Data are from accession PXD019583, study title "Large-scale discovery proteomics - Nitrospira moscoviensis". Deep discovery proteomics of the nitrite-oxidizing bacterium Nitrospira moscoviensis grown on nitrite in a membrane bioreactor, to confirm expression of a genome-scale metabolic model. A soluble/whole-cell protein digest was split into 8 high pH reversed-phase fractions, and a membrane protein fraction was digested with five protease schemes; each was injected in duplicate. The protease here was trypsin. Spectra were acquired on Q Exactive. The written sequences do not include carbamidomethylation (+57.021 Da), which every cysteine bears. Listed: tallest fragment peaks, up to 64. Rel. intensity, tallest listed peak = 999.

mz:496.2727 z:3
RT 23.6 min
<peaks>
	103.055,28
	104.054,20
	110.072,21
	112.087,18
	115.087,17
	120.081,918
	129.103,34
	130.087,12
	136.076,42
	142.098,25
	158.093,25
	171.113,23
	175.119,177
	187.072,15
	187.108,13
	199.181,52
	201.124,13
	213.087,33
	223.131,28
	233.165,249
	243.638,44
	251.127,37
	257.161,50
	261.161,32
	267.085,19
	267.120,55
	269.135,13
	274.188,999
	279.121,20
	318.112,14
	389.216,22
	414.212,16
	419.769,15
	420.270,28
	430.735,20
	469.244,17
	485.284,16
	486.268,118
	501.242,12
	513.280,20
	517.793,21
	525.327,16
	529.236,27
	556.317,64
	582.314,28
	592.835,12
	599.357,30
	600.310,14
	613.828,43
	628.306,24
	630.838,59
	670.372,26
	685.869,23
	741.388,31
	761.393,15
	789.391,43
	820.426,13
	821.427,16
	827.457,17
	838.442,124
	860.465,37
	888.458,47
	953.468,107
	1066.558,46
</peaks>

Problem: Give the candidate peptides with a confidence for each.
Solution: {"FLDQREVLPDVR": 0.99}

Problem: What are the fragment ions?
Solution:
- 112.087: imm R-NH3
- 120.081: imm F
- 158.093: y1-NH3
- 175.119: y1
- 213.087: int. PD
- 233.165: a2
- 243.638: y4++
- 257.161: y2-NH3
- 261.161: b2
- 274.188: y2
- 389.216: y3
- 414.212: int. QRE
- 469.244: y4-NH3
- 486.268: y4
- 513.280: int. LDQR
- 529.236: int. DQRE
- 556.317: y9++
- 599.357: y5
- 613.828: y10++
- 670.372: y11++
- 761.393: a6
- 789.391: b6
- 827.457: y7
- 860.465: a7
- 888.458: b7

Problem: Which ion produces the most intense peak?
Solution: At m/z 274.188: y2, corresponding to the last 2 residues (VR), charge 1+.

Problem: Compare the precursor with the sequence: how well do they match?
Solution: m/z calculated: 496.2719. Resulting error: +1.5 ppm.

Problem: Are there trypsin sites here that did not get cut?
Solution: missed=1; after R5.

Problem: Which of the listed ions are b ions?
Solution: b2, b6 and b7.